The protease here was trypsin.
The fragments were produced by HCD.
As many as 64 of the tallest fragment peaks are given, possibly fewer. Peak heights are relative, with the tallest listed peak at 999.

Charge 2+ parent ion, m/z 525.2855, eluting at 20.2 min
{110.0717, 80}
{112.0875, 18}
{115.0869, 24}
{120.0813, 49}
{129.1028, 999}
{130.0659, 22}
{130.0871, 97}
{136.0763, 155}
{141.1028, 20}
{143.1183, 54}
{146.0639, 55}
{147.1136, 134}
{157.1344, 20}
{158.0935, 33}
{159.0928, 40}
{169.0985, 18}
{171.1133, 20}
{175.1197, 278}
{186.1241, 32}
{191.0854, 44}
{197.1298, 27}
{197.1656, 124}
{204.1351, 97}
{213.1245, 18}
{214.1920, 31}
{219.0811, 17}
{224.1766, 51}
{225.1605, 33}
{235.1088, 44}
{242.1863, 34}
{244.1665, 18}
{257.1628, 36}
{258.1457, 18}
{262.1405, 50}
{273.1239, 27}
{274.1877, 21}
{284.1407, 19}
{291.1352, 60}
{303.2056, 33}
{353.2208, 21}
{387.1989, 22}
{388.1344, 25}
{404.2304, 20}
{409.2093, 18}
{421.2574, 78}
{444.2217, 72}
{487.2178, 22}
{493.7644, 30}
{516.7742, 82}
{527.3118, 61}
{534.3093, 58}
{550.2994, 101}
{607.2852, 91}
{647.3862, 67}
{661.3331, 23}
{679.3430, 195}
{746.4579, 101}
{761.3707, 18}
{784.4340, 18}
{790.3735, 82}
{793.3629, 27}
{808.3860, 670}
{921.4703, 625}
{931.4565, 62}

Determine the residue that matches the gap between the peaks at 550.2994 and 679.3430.
Measured gap 129.0436 versus residue mass 129.0426: a match to glutamate (E).

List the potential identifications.
KLEEEFVR (prob. 99%)

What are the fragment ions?
175.1197	y1
274.1877	y2
421.2574	y3
550.2994	y4
679.3430	y5
808.3860	y6
921.4703	y7
242.1863	b2
158.0935	y1-NH3
257.1628	y2-NH3
404.2304	y3-NH3
661.3331	y5-H2O
790.3735	y6-H2O
224.1766	b2-H2O
225.1605	b2-NH3
353.2208	b3-H2O
214.1920	a2
516.7742	parent-NH3(2+)
388.1344	internal EEE
112.0875	Imm-R-NH3
120.0813	Imm-F

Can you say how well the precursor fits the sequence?
The theoretical m/z is 525.2849, which gives an error of +1.1 ppm.

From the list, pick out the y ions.
y1, y2, y3, y4, y5, y6 and y7.